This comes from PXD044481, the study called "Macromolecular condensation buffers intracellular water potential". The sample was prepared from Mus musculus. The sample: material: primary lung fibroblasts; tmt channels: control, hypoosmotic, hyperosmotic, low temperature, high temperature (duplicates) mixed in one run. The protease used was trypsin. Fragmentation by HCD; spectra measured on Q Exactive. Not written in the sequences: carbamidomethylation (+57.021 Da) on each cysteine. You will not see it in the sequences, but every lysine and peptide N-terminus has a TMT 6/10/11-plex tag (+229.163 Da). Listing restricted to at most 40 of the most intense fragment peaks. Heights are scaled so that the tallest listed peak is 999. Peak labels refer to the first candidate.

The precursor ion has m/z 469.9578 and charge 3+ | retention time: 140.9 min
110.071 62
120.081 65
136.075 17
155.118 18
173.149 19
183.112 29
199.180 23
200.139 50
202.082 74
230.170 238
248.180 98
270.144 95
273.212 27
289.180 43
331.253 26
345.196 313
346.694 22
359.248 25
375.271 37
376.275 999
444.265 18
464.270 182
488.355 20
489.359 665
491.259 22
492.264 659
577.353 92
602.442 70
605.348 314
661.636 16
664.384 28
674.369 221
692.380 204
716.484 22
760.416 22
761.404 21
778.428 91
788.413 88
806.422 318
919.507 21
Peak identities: 376.275 [y1 +K]; 489.359 [y2 +L]; 602.442 [y3 +L]; 716.484 [y4 +N]; 345.196 [b1 +D]; 492.264 [b2 +F]; 605.348 [b3 +I]; 692.380 [b4 +S]; 806.422 [b5 +N]; 919.507 [b6 +L]; 359.248 [y1-NH3]; 674.369 [b4-H2O]; 788.413 [b5-H2O]; 464.270 [a2]; 577.353 [a3]; 664.384 [a4]; 778.428 [a5]; 202.082 [SN internal]; 120.081 [immonium F]; 230.170 [cleaved tag]
Putative IDs:
  DFISNLLK (99%)
Calculated monoisotopic mass: 1406.8539 Da
Error: -1.6 ppm
Cleavages seen: 7 of 7
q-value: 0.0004
Observed mass: 1406.852 Da
Stretches of unproven order: none